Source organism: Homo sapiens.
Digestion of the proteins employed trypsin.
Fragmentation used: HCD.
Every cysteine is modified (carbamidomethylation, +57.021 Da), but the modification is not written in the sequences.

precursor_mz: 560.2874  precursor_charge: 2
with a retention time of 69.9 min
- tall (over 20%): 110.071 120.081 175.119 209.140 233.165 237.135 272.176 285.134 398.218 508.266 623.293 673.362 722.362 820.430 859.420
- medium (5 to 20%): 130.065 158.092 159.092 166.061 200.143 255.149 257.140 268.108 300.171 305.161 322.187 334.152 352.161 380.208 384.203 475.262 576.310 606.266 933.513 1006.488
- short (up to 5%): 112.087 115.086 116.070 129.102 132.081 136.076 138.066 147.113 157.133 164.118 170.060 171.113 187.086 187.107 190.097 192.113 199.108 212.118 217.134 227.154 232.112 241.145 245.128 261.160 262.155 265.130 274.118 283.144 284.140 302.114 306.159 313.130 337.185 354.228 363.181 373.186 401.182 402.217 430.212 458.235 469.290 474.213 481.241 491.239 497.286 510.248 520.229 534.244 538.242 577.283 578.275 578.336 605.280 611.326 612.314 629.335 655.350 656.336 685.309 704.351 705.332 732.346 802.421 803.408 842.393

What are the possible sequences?
IFHVN(deam)WFR
Confidence: high, 99%

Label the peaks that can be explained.
immonium H: 110.071
immonium R-NH3: 112.087
immonium F: 120.081
y1-NH3: 158.092
immonium W: 159.092
y1: 175.119
int HV-CO: 209.140
a2: 233.165
int HV: 237.135
int FH-CO: 257.140
b2: 261.160
int N(deam)W-CO: 274.118
int FH: 285.134
int N(deam)W: 302.114
y2-NH3: 305.161
y2: 322.187
int HVN(deam): 352.161
b3-H2O: 380.208
int FHV: 384.203
b3: 398.218
int VN(deam)W: 401.182
y6^2+: 430.212
a4: 469.290
y3-NH3: 491.239
b4: 497.286
y3: 508.266
int HVN(deam)W: 538.242
y4-H2O: 605.280
y4-NH3: 606.266
b5: 612.314
y4: 623.293
y5-NH3: 705.332
y5: 722.362
y6-NH3: 842.393
y6: 859.420
y7: 1006.488

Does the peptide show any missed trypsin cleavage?
None present.

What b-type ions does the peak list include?
b2, b3, b4 and b5.

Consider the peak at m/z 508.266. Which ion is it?
m/z 508.266 is assigned as y3, that is, the last 3 residues (WFR), charge 1+.